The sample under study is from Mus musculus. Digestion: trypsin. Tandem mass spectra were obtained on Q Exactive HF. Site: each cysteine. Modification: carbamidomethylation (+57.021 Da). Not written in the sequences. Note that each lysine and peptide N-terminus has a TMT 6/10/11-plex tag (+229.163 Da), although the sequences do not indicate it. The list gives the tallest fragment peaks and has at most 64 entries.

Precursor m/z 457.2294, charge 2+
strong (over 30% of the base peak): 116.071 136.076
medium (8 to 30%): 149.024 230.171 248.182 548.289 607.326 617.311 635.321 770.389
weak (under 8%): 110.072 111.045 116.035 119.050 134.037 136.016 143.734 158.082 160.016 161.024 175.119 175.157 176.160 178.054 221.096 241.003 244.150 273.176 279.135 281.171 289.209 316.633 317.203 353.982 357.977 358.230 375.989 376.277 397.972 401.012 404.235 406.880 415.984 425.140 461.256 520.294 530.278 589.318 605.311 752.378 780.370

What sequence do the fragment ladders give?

For the precursor at m/z 457.2294 in charge state 2+, the neutral mass is 912.444 Da.

b series, read from the N-terminus, starting from a proton (1.007):
b1 317.203: +316.196 = S with the terminal +229.16
b2 404.235: +87.032 = S
b3 461.256: +57.021 = G
b4 548.289: +87.033 = S
b5 635.321: +87.032 = S
Beyond the last b ion, up to the whole peptide (MH+, less water): 260.12 = perhaps L/I + M(+15.99), or P + Y (order unknown)

The steps fix SSGSS[gap 260.12], where a mass stands for residues that they leave open.

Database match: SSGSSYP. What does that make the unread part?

YP accounts for the 260.12 gap (calc. 260.116).
The whole peptide comes to 912.439 Da, against 912.444 measured.

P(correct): 0.99
Interpreted peaks:
m/z 116.07: y1
m/z 136.08: imm Y
m/z 230.17: intact tag
m/z 279.14: y2
m/z 289.21: a1
m/z 317.20: b1
m/z 404.24: b2
m/z 461.26: b3
m/z 520.29: a4
m/z 530.28: b4-H2O
m/z 548.29: b4
m/z 607.33: a5
m/z 617.31: b5-H2O
m/z 635.32: b5
m/z 780.37: b6-H2O